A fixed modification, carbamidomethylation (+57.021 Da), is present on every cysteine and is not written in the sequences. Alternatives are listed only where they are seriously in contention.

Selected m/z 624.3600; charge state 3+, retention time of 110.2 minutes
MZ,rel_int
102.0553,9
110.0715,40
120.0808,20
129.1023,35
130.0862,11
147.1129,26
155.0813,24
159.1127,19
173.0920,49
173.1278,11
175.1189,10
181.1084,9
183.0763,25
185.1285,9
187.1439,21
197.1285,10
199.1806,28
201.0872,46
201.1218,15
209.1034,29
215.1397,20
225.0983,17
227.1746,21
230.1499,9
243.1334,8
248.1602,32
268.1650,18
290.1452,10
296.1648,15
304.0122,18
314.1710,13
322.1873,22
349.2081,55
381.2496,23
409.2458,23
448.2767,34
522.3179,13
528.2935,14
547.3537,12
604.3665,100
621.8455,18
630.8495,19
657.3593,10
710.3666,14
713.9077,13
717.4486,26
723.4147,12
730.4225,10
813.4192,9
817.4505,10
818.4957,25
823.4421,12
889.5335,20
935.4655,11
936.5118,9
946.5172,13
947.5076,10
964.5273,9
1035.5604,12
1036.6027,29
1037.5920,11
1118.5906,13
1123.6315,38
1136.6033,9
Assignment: EAIILAHSFATLGVVTTK
Confidence in the match: very strong, 99%
Precursor mass error: +0.9 ppm
Intensity explained: 77%
Precursor neutral mass: 1870.058 Da
Fragment annotation: a1 = 102.0553, imm(H) = 110.0715, imm(F) = 120.0808, y1-H2O = 129.1023, y1-NH3 = 130.0862, y1 = 147.1129, a2 = 173.0920, VT-CO internal = 173.1278, AH-CO internal = 181.1084, b2-H2O = 183.0763, AI internal = 185.1285, TL-CO internal = 187.1439, TL-H2O internal = 197.1285, II-CO internal = 199.1806, b2 = 201.0872, VT internal = 201.1218, AH internal = 209.1034, TL internal = 215.1397, HS internal = 225.0983, II internal = 227.1746, y2-H2O = 230.1499, y2 = 248.1602, b3 = 314.1710, LAH internal = 322.1873, y3 = 349.2081, b4-H2O = 409.2458, y4 = 448.2767, y6 = 604.3665, y12-H2O(2+) = 621.8455, y12(2+) = 630.8495, y13-H2O(2+) = 657.3593, y14-H2O(2+) = 713.9077, y7 = 717.4486, b7-H2O = 730.4225, b8-H2O = 817.4505, y8 = 818.4957, y9 = 889.5335, b9-H2O = 964.5273, b10-H2O = 1035.5604, y10 = 1036.6027, y11 = 1123.6315, b11-H2O = 1136.6033

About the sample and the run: Organism(s): Helicobacter cinaedi CCUG 18818 = ATCC BAA-847. Experimental condition: strain: ATCC BAA-847. Protein digestion was performed with trypsin. Measured on Q Exactive HF.